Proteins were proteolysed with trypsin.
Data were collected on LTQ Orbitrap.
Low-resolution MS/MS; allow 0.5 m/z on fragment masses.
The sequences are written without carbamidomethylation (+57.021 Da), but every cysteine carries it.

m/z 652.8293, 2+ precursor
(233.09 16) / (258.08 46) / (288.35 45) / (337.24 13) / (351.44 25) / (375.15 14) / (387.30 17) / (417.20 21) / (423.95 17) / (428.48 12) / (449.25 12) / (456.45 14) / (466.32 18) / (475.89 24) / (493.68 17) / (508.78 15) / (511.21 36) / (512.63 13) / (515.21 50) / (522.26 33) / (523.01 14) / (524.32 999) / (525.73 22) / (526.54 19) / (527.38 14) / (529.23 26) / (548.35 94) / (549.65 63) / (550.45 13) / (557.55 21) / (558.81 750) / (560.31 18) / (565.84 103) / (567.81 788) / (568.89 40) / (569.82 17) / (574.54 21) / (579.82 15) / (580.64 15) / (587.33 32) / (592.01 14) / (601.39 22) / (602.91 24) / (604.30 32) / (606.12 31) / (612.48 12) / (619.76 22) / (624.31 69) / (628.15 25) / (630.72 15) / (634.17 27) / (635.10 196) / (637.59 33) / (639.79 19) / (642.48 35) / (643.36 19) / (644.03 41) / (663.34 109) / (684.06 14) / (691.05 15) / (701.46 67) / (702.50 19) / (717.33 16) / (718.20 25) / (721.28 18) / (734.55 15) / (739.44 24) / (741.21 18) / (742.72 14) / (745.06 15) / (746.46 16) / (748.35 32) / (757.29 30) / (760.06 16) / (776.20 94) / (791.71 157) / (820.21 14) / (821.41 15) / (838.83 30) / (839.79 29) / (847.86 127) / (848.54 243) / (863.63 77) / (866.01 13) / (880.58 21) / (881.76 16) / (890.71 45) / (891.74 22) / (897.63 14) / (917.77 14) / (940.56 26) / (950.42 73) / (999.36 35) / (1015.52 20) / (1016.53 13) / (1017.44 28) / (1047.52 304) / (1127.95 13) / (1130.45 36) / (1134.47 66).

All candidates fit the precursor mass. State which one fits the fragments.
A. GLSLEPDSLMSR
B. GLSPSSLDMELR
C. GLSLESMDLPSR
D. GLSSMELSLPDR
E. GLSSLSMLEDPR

Answer B: GLSPSSLDMELR.

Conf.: 99%
Identified fragments: {"y2": 288.35, "y3": 417.20, "y4": 548.35, "y5": 663.34, "y6": 776.20, "y8": 950.42, "y8²⁺": 475.89, "y9": 1047.52, "y9²⁺": 524.32, "y10": 1134.47, "y10²⁺": 567.81, "b3": 258.08, "b6": 529.23, "b7": 642.48, "b8": 757.29, "b10": 1017.44, "b11": 1130.45, "y10-H2O²⁺": 558.81, "b6-H2O": 511.21, "b8-H2O": 739.44, "b10-H2O": 999.36, "b7 13C": 643.36}